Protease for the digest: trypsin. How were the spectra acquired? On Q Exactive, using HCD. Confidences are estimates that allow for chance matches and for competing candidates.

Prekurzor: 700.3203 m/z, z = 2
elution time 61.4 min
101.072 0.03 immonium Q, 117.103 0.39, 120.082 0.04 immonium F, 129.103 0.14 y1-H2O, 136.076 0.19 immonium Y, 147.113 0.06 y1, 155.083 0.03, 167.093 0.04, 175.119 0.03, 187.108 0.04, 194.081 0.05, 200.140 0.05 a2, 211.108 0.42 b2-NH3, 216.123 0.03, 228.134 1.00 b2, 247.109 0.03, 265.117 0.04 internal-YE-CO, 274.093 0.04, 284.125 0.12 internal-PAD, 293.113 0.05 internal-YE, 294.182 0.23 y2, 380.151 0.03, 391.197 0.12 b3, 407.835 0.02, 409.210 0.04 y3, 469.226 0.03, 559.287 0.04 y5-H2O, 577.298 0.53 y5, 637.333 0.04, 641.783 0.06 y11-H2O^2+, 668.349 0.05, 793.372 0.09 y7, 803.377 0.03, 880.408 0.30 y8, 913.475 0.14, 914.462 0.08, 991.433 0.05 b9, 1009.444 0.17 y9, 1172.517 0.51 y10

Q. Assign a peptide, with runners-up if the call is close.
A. VQYESSEPADFK (99%)

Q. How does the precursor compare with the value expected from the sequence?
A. Theoretical m/z 700.3224; mass error -3.1 ppm.

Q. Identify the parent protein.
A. Cadherin-2 (CDH2, F6WI86), residues 69 to 80 (other genes whose proteins hold it: 1).

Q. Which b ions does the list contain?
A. b2, b3 and b9.